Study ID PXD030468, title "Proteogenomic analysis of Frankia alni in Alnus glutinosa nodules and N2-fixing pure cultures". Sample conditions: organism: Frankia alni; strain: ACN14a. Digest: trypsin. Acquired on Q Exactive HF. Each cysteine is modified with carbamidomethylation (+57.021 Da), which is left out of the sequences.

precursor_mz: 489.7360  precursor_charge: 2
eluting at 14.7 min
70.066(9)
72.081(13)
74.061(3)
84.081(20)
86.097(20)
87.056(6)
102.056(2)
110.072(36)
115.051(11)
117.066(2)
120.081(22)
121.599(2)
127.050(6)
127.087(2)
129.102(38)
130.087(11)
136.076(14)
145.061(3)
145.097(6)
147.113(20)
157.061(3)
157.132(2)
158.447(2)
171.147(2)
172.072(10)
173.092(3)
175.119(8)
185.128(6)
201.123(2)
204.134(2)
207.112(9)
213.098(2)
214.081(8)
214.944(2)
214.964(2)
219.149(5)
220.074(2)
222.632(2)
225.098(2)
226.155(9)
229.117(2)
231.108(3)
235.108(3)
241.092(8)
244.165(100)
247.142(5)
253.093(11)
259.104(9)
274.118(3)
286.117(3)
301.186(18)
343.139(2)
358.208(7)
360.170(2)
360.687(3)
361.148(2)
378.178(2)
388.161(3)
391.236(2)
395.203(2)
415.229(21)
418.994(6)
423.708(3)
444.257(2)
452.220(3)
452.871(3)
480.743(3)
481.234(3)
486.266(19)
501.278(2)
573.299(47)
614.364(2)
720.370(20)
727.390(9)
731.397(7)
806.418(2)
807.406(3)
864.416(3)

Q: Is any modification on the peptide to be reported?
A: The answer is no.

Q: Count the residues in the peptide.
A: Its length is 12 residues.

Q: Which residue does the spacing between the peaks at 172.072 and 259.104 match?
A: Peak-to-peak difference 87.032; matches serine (S), residue mass 87.032.

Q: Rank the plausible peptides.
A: GGGSFSAGGPGK
Certainty: 99%
Could also be: none

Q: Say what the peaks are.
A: imm P 70.066, imm K-NH3 84.081, a2 87.056, b2 115.051, imm F 120.081, y1-H2O 129.102, y1-NH3 130.087, y1 147.113, b3 172.072, y2 204.134, a4 231.108, b4-H2O 241.092, b4 259.104, y3 301.186, y4 358.208, y8²⁺ 360.687, b5-H2O 388.161, y5 415.229, y10-H2O²⁺ 423.708, y11-H2O²⁺ 452.220, y6 486.266, y7 573.299, y8 720.370, y9 807.406, y10 864.416